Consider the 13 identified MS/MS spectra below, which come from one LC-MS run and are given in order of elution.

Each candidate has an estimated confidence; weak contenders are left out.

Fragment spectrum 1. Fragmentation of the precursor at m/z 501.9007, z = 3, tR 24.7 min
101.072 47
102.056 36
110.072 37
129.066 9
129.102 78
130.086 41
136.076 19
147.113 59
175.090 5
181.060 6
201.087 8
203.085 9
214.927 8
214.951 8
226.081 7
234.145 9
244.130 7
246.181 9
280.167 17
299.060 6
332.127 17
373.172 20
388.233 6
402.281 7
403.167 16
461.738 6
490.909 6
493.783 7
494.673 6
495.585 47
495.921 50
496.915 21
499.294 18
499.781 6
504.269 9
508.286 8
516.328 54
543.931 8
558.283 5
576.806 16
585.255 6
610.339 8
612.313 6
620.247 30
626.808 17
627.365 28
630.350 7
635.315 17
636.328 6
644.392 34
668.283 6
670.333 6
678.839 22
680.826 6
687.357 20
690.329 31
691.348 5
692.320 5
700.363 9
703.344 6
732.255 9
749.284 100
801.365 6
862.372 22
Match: DKEPDTQDAEEVK
Confidence in the match: very strong
Molecular formula: C61H98N16O28 | Precursor mass error: +4.4 ppm | Bond coverage: 7 of 12 | Organism: Mus musculus | Measured neutral mass: 1502.680 Da | Residues the ladder does not order: D1-K2, P4-D5, T6-Q7, D8-A9
Assignments: y1 (147.11), y2 (246.18), y4 (504.27), y6 (690.33), b2 (244.13), b3 (373.17), b5 (585.26), y1-H2O (129.10), y1-NH3 (130.09), y5-NH3 (558.28), y7-NH3 (801.37), b6-H2O (668.28), imm(Q) (101.07), imm(E) (102.06)

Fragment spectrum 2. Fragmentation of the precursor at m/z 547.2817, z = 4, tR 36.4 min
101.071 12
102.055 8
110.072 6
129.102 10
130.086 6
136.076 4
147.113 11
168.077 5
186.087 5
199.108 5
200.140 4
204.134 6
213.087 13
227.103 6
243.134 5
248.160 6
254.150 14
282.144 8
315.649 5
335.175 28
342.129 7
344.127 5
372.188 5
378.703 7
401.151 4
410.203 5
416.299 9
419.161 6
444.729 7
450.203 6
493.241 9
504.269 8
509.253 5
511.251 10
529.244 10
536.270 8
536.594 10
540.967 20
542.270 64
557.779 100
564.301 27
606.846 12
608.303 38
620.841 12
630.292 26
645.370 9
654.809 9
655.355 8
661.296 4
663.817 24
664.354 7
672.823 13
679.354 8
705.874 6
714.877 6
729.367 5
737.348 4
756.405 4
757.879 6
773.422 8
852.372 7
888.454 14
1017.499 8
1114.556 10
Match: SRRPSVTQGTGLSTQPECGPK
Confidence in the match: strong
Molecular formula: C89H152N30O32S | Precursor mass error: +3.1 ppm | Bond coverage: 6 of 20 | Organism: Mus musculus | Measured neutral mass: 2185.098 Da | Residues the ladder does not order: S1-G11, P16-P20
Assignments: y1 (147.11), y6 (630.29), y6(2+) (315.65), b11(2+) (564.30), b12(2+) (620.84), b13(2+) (664.35), b14(2+) (714.88), y1-H2O (129.10), y1-NH3 (130.09), b13-H2O(2+) (655.36), b14-H2O(2+) (705.87), precursor(3+) (729.37), imm(Q) (101.07), imm(E) (102.06)
Another precursor seems to contribute: QGIETPEDQNDLRK [z=3] - b2 (186.09), y3 (416.30), y5 (645.37), y6 (773.42), y7 (888.45), y8 (1017.50), y9 (1114.56)

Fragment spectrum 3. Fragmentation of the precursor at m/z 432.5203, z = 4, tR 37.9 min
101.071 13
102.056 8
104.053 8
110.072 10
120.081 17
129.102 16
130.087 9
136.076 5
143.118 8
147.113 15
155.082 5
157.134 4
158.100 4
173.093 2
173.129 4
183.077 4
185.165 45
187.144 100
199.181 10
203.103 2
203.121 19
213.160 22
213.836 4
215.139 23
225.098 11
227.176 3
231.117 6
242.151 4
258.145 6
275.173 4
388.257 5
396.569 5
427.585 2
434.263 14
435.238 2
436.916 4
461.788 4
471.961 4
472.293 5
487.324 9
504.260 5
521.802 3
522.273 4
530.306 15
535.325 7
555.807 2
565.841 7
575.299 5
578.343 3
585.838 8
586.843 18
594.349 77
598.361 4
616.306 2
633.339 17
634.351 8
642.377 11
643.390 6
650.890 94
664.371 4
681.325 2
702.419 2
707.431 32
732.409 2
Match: TLVLLGAHGVGRRHIK
Confidence in the match: strong
Molecular formula: C77H135N27O18 | Precursor mass error: +2.5 ppm | Bond coverage: 7 of 15 | Organism: Mus musculus | Measured neutral mass: 1726.052 Da | Residues the ladder does not order: T1-L2, A7-H8, G9-I15
Assignments: y1 (147.11), y8(2+) (461.79), y10(2+) (565.84), y11(2+) (594.35), y11(3+) (396.57), y12(2+) (650.89), y12(3+) (434.26), y13(2+) (707.43), y13(3+) (471.96), b2 (215.14), y1-H2O (129.10), y1-NH3 (130.09), y9-NH3(2+) (521.80), y11-NH3(2+) (585.84), y12-NH3(2+) (642.38), b10-H2O(2+) (472.29), a2 (187.14), internal LV-CO (185.17), internal LL-CO (199.18), internal LV (213.16), internal LL (227.18), internal LGA (242.15), imm(H) (110.07)

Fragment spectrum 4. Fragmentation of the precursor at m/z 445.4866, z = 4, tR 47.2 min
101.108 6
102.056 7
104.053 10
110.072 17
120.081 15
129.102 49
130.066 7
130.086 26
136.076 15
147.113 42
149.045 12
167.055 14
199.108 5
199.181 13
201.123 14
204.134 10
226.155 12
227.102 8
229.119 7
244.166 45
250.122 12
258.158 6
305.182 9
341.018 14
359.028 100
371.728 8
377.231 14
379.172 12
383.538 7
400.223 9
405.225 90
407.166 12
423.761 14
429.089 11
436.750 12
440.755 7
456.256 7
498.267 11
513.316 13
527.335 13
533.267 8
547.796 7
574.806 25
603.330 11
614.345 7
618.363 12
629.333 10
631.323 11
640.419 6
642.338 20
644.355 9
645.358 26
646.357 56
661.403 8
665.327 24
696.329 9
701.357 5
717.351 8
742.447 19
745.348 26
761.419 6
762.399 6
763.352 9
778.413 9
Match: RTFPEPGDHPGVLATGK
Confidence in the match: strong
Molecular formula: C79H123N23O24 | Precursor mass error: +3.5 ppm | Bond coverage: 7 of 16 | Organism: Mus musculus | Measured neutral mass: 1777.917 Da | Residues the ladder does not order: R1-T2, P4-E5, P6-H9, P10-A14
Assignments: y1 (147.11), y2 (204.13), y3 (305.18), y8 (742.45), y8(2+) (371.73), y12(2+) (574.81), y12(3+) (383.54), b2 (258.16), b3 (405.23), b5 (631.32), y1-H2O (129.10), y1-NH3 (130.09), a3 (377.23), internal PGDH (407.17), imm(K) (101.11), imm(E) (102.06), imm(H) (110.07), imm(F) (120.08)

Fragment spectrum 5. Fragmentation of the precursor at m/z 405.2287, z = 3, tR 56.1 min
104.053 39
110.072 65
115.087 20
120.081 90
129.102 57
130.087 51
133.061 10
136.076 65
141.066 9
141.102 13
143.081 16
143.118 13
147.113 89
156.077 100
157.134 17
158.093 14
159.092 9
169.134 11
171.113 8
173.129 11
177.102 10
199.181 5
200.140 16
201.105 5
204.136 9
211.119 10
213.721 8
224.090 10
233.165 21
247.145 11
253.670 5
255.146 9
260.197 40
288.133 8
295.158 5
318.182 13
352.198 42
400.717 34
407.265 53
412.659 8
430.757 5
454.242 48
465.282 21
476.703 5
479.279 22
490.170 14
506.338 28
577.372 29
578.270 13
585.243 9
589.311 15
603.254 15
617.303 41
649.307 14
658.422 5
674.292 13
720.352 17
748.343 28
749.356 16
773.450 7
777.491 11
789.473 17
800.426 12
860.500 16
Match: NANHSLAVFIK
Confidence in the match: very strong
Molecular formula: C55H88N16O15 | Precursor mass error: +2.3 ppm | Bond coverage: 6 of 10 | Organism: Mus musculus | Measured neutral mass: 1212.664 Da | Residues the ladder does not order: N1-H4, S5-L6
Assignments: y1 (147.11), y2 (260.20), y3 (407.27), y3(2+) (204.14), y4 (506.34), y4(2+) (253.67), y5 (577.37), y7 (777.49), y1-H2O (129.10), y1-NH3 (130.09), a2 (158.09), internal AVF (318.18), imm(H) (110.07), imm(F) (120.08)

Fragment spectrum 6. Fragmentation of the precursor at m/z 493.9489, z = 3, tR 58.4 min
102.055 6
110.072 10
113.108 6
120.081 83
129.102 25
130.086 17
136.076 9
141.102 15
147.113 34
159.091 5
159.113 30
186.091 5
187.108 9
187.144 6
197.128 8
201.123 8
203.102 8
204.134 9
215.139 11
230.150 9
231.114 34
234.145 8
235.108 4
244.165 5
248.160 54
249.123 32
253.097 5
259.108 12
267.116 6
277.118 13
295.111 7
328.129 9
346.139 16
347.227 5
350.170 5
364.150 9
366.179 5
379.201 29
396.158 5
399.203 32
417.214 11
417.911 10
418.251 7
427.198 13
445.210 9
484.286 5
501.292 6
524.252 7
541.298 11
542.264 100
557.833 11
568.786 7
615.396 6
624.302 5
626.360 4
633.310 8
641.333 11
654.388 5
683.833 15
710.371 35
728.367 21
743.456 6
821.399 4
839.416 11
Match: DLHLGDRVLVGGTK
Confidence in the match: strong
Molecular formula: C64H110N20O20 | Precursor mass error: +2.9 ppm | Bond coverage: 5 of 13 | Measured neutral mass: 1478.825 Da | Residues the ladder does not order: D1-L2, G5-G12
Assignments: y1 (147.11), y2 (248.16), y10(2+) (501.29), y11(2+) (557.83), y12(2+) (626.36), y12(3+) (417.91), b3 (366.18), y1-H2O (129.10), y1-NH3 (130.09), y2-H2O (230.15), a2 (201.12), imm(H) (110.07)

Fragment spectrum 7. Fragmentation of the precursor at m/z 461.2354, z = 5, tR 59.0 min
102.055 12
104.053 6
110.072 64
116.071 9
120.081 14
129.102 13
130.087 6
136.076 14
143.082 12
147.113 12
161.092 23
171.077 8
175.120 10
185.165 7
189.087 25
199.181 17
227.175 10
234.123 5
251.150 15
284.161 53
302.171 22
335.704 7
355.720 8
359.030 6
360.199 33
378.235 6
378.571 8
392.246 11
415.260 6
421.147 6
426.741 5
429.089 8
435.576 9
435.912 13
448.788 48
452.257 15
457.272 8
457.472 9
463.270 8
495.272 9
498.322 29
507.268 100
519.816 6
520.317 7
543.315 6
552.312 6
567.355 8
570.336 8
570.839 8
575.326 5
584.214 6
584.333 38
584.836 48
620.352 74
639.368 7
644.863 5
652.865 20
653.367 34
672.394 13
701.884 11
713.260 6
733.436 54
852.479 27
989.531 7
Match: VQGHDYEAGGSVIHPLNLHMK
Confidence in the match: strong
Molecular formula: C101H156N30O30S | Precursor mass error: +3.5 ppm | Bond coverage: 5 of 20 | Organism: Mus musculus | Measured neutral mass: 2301.141 Da | Residues the ladder does not order: V1-A8, S11-I13, P15-M20
Assignments: y1 (147.11), y7 (852.48), y7(2+) (426.74), y8 (989.53), y8(2+) (495.27), y11(2+) (644.86), y13(2+) (701.88), y1-H2O (129.10), y1-NH3 (130.09), imm(E) (102.06), imm(M) (104.05), imm(H) (110.07), imm(Y) (136.08)

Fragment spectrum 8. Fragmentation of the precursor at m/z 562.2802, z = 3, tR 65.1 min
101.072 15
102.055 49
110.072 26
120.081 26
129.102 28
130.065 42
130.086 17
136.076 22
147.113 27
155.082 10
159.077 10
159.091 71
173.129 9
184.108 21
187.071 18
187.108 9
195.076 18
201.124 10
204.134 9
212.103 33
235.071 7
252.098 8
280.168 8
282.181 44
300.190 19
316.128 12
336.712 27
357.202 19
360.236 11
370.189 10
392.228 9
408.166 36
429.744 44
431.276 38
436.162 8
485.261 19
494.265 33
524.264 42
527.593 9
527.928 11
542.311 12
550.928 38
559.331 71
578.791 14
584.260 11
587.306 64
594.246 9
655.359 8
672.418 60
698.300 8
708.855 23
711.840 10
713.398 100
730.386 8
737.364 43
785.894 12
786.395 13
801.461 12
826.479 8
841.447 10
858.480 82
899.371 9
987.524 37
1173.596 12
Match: NPGGWWEGELQARGK
Confidence in the match: very strong
Molecular formula: C75H109N23O22 | Precursor mass error: +4.2 ppm | Bond coverage: 13 of 14 | Organism: Mus musculus | Measured neutral mass: 1683.819 Da | Residues the ladder does not order: G4-W5
Assignments: y1 (147.11), y2 (204.13), y3 (360.24), y4 (431.28), y5 (559.33), y5(2+) (280.17), y6 (672.42), y6(2+) (336.71), y7 (801.46), y8 (858.48), y8(2+) (429.74), y9 (987.52), y9(2+) (494.27), y10 (1173.60), y10(2+) (587.31), y12(2+) (708.86), y13(2+) (737.36), y14(2+) (785.89), y14(3+) (524.26), b2 (212.10), b6 (698.30), y1-H2O (129.10), y1-NH3 (130.09), y2-NH3 (187.11), y5-NH3 (542.31), y7-H2O(2+) (392.23), y8-NH3 (841.45), y9-H2O(2+) (485.26), y10-NH3(2+) (578.79), b2-NH3 (195.08), b3-NH3 (252.10), a2 (184.11), internal PG (155.08), internal EG-CO (159.08), internal EG (187.07), internal WE (316.13), internal PGGWW (584.26), imm(Q) (101.07), imm(E) (102.06), imm(W) (159.09), y14(2+) M+1 (786.40)

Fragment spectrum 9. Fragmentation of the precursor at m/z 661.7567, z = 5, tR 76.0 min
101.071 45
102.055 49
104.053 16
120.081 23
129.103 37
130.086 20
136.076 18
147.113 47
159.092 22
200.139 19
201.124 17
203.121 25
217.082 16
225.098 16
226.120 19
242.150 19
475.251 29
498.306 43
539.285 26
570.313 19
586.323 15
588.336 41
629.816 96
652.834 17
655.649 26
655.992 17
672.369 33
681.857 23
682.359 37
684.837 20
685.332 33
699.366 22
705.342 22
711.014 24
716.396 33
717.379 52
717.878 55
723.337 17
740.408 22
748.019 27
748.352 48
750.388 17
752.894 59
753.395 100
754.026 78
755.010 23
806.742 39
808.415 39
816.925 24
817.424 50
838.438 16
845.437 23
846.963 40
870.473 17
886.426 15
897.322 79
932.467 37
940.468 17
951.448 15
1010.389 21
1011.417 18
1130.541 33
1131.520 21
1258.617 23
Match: VREIPQAMTKPEVVNILQPQTTMNPDRAK
Confidence in the match: strong
Molecular formula: C142H242N42O44S2 | Precursor mass error: +1.2 ppm | Bond coverage: 7 of 28 | Organism: Mus musculus | Measured neutral mass: 3303.747 Da | Residues the ladder does not order: V1-I4, P5-V13, V14-N15, L17-Q18, P19-T21, T22-A28
Assignments: y1 (147.11), y8 (932.47), y11 (1258.62), y11(2+) (629.82), y13(2+) (750.39), b4 (498.31), b13(2+) (740.41), b15(2+) (846.96), y1-H2O (129.10), y1-NH3 (130.09), y2-H2O (200.14), y2-NH3 (201.12), y6-H2O (682.36), y12-H2O(2+) (684.84), y12-NH3(2+) (685.33), b2-NH3(2+) (120.08), b12-H2O(2+) (681.86), b15-NH3(2+) (838.44), internal PEVVN (539.29), imm(Q) (101.07), imm(E) (102.06), imm(M) (104.05)

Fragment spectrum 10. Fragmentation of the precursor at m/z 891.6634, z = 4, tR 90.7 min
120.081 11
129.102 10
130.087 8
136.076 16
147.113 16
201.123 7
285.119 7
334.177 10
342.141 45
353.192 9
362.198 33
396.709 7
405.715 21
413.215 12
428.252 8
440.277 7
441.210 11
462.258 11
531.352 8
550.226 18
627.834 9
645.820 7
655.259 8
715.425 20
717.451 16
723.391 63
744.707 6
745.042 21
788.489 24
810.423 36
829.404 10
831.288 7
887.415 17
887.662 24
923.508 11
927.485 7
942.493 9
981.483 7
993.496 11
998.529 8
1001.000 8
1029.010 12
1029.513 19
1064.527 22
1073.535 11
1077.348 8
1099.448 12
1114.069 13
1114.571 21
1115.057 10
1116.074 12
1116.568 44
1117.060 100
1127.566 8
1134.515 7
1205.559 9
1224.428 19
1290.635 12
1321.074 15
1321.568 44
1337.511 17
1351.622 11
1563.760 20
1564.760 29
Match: DDDSNFHMDFIVAASNLRAENYDISPADRHK
Confidence in the match: strong
Molecular formula: C152H227N45O53S | Precursor mass error: +2.1 ppm | Bond coverage: 12 of 30 | Organism: Mus musculus | Measured neutral mass: 3562.624 Da | Residues the ladder does not order: D1-H7, M8-D9, S15-D23, P26-D28, R29-H30
Assignments: y1 (147.11), y3 (440.28), y6 (723.39), y6(2+) (362.20), y7 (810.42), y7(2+) (405.72), y8 (923.51), y8(2+) (462.26), y17(2+) (993.50), y18(2+) (1029.01), y19(2+) (1064.53), y20(2+) (1114.07), b7 (831.29), b9 (1077.35), b10 (1224.43), b11 (1337.51), b23(2+) (1321.07), y1-H2O (129.10), y1-NH3 (130.09), y6-H2O(2+) (353.19), y7-H2O(2+) (396.71), precursor-NH3(4+) (887.42), imm(F) (120.08), imm(Y) (136.08), precursor-NH3(4+) M+1 (887.66), y18(2+) M+1 (1029.51), y20(2+) M+1 (1114.57), b23(2+) M+1 (1321.57)

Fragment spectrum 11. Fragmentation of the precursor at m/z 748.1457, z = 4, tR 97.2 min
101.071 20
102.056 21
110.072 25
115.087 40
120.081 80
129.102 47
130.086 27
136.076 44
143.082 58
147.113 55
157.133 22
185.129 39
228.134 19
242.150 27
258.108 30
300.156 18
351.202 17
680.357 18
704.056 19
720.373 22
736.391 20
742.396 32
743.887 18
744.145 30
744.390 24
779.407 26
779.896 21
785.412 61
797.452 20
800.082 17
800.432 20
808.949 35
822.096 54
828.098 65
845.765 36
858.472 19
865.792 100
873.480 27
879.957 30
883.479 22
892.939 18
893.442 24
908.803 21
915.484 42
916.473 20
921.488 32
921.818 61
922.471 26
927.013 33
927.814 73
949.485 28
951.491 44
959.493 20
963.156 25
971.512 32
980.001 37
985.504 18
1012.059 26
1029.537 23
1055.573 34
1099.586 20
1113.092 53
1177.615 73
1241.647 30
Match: LNNLHVQRADMNRLIMNYLVTEGFK
Confidence in the match: strong
Molecular formula: C131H213N39O37S2 | Precursor mass error: +3.7 ppm | Bond coverage: 7 of 24 | Organism: Mus musculus | Measured neutral mass: 2988.554 Da | Residues the ladder does not order: N3-L4, V6-L19, V20-E22, G23-F24
Assignments: y1 (147.11), y3 (351.20), y6 (680.36), y20(3+) (800.08), y21(3+) (845.77), y23(3+) (921.49), y24(3+) (959.49), b2 (228.13), y1-H2O (129.10), y1-NH3 (130.09), b16-H2O(2+) (951.49), precursor-NH3(4+) (743.89), imm(Q) (101.07), imm(E) (102.06), imm(H) (110.07), imm(F) (120.08), imm(Y) (136.08), y23(3+) M+1 (921.82)

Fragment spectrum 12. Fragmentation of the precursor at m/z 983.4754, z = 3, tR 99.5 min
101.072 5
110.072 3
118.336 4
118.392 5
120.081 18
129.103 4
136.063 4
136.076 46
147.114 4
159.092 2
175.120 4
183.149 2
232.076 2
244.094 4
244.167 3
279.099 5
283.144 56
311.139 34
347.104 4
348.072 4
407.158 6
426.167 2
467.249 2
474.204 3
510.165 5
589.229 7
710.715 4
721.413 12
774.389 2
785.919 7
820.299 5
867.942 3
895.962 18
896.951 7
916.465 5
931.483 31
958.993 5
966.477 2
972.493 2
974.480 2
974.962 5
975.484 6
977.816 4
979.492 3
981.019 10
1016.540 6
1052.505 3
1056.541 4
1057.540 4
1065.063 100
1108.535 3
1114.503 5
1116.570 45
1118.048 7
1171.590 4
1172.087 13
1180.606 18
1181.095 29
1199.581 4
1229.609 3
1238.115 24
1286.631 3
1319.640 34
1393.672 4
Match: YFYDQCPAVAGYGPIEQLPDYNRIR
Confidence in the match: very strong
Molecular formula: C135H194N34O39S | Precursor mass error: +2.7 ppm | Bond coverage: 13 of 24 | Organism: Mus musculus | Measured neutral mass: 2947.404 Da | Residues the ladder does not order: Y1-F2, G11-Y12, G13-L18, P19-D20, Y21-I24
Assignments: y1 (175.12), y5 (721.41), y7(2+) (467.25), y13(2+) (785.92), y15(2+) (895.96), y16(2+) (931.48), y17(2+) (981.02), y18(2+) (1016.54), y19(2+) (1065.06), y20(2+) (1116.57), y21(2+) (1180.61), y22(2+) (1238.12), y23(2+) (1319.64), b2 (311.14), b3 (474.20), b4 (589.23), b6 (820.30), y7-NH3 (916.47), y17-NH3(2+) (972.49), y19-NH3(2+) (1056.54), y21-H2O(2+) (1171.59), y21-NH3(2+) (1172.09), y22-NH3(2+) (1229.61), a2 (283.14), internal QC (232.08), internal DQ (244.09), internal YD (279.10), internal DQC (347.10), internal YDQ (407.16), internal FYD (426.17), internal YDQC (510.17), imm(Q) (101.07), imm(F) (120.08), imm(Y) (136.08)

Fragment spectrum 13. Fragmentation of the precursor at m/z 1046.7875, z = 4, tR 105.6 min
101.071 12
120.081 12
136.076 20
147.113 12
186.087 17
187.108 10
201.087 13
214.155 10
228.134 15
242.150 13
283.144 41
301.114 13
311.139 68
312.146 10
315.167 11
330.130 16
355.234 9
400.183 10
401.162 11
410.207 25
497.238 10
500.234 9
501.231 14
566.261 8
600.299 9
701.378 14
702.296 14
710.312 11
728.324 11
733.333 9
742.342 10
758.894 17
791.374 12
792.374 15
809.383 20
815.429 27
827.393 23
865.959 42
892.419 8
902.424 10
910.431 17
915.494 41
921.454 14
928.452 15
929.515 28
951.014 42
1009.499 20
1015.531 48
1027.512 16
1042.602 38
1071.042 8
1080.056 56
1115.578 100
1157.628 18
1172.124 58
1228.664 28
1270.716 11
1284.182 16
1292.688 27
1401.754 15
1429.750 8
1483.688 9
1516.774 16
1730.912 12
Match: YFVSSGSVTVNADSSVQLLAEEAVTLDMLDLGAARANLEK
Confidence in the match: very strong
Molecular formula: C181H295N47O64S | Precursor mass error: +5.1 ppm | Bond coverage: 24 of 39 | Organism: Mus musculus | Measured neutral mass: 4183.121 Da | Residues the ladder does not order: Y1-F2, S5-S7, N11-V16, G32-E39
Assignments: y1 (147.11), y9 (929.52), y10 (1042.60), y11 (1157.63), y12 (1270.72), y13 (1401.75), y13(2+) (701.38), y14 (1516.77), y14(2+) (758.89), y15(2+) (815.43), y16 (1730.91), y16(2+) (865.96), y17(2+) (915.49), y18(2+) (951.01), y19(2+) (1015.53), y20(2+) (1080.06), y21(2+) (1115.58), y22(2+) (1172.12), y23(2+) (1228.66), y24(2+) (1292.69), b2 (311.14), b3 (410.21), b4 (497.24), b7 (728.32), b8 (827.39), b9 (928.45), b10 (1027.51), y20-H2O(2+) (1071.04), y24-NH3(2+) (1284.18), b5-H2O (566.26), b7-H2O (710.31), b8-H2O (809.38), b9-H2O (910.43), b10-H2O (1009.50), b15-H2O (1483.69), a2 (283.14), internal NA (186.09), internal VS (187.11), internal AE (201.09), internal QL-CO (214.16), internal VQ (228.13), internal QL (242.15), internal NAD (301.11), internal TVN (315.17), internal AEE (330.13), internal QLL (355.23), internal VNAD (400.18), imm(Q) (101.07), imm(F) (120.08), imm(Y) (136.08)

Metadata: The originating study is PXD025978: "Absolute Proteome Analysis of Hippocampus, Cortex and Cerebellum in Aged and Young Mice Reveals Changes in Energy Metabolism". The sample material stems from Mus musculus. The sample: strain: C57BL/10J; extract: SDS lysate, MED FASP LysC and trypsin digest. Digestion: trypsin. How were the spectra acquired? On Q Exactive HF, using HCD.